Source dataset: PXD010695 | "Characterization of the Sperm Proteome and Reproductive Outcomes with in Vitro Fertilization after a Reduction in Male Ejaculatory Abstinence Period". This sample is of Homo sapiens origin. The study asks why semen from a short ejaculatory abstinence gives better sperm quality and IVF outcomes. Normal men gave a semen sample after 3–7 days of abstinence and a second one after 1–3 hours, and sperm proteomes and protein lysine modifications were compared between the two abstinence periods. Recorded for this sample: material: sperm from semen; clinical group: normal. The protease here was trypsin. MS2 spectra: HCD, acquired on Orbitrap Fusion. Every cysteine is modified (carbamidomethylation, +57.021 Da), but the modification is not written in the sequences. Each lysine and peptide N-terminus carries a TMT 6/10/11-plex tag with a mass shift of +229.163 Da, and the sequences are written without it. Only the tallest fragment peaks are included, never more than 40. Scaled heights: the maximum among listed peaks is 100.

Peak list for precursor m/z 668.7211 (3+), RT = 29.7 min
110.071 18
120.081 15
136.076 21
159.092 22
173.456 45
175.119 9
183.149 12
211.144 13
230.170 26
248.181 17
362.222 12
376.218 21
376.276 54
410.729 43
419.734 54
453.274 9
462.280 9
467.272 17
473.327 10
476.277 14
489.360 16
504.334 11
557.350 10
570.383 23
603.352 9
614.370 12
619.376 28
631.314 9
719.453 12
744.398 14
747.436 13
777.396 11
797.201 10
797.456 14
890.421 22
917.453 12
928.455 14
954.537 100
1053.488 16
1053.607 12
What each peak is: [(175.12, "y1"), (631.31, "y6"), (744.40, "y7"), (954.54, "y9"), (1053.61, "y10"), (557.35, "b3"), (614.37, "b4"), (376.22, "b5(2+)"), (419.73, "b6(2+)"), (476.28, "b7(2+)"), (410.73, "b6-18(2+)"), (467.27, "b7-18(2+)"), (183.15, "int. PL-28"), (211.14, "int. PL"), (110.07, "imm. H"), (230.17, "cleaved tag")]
Candidate peptides:
  VIDGHSLVPLLQGAEAR	0.99
Calculated monoisotopic mass: 2003.1367 Da; Cleavages seen: 9 of 16; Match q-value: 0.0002; Source protein: Arylsulfatase D (ARSD, P51689); Measured neutral mass: 2003.141 Da